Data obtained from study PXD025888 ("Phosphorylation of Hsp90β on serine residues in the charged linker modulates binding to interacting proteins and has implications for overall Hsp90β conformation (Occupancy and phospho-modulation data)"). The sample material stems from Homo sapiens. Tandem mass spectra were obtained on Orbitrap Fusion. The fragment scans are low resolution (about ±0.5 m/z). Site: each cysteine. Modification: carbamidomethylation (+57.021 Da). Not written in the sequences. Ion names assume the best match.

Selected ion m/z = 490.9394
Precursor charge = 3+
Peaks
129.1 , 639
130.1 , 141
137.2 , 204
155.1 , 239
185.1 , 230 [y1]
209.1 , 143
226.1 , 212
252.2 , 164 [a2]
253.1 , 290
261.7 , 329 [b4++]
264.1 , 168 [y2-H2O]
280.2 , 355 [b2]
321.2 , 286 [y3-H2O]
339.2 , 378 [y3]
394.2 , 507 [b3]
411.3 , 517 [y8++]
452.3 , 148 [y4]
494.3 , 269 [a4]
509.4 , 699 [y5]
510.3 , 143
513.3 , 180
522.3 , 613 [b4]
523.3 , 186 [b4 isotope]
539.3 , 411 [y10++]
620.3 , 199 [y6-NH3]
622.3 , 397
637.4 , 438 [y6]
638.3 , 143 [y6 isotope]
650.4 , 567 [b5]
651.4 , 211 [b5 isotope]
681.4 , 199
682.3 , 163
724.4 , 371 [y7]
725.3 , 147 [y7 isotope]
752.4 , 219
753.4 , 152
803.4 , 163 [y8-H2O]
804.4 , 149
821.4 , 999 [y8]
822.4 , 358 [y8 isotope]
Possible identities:
1) R[Label:13C(6)15N(4)]LNQQPSQGLGPR[Label:13C(6)15N(4)] | 99%
Modified residues: a heavy SILAC label on R1 and a heavy SILAC label on R13
Chemical formula: C48[13C]12H103N15[15N]8O19
Calculated monoisotopic mass: 1469.7966 Da
Precursor error: -0.2 ppm
Organism: Homo sapiens